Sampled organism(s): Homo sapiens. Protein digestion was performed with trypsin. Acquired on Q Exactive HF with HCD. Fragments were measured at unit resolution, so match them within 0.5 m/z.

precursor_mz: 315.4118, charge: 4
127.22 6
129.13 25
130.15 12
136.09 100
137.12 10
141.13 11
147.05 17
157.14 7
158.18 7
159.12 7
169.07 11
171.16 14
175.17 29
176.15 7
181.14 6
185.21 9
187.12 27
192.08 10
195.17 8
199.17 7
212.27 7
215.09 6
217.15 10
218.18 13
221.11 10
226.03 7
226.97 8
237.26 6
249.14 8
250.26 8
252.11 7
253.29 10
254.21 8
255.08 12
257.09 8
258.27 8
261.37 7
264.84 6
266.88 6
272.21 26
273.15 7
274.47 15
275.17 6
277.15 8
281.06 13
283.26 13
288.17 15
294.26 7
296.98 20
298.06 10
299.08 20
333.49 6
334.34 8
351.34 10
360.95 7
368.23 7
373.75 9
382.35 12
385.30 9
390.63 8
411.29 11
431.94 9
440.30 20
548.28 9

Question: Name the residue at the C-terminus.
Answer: Residue: arginine (R).

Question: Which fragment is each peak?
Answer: 175.17 -> y1; 272.21 -> y2; 440.30 -> y7++; 548.28 -> y9++ or y4-NH3; 136.09 -> immonium Y

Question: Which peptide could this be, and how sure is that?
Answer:
1. YTDVNTHRPR, very strong, 99%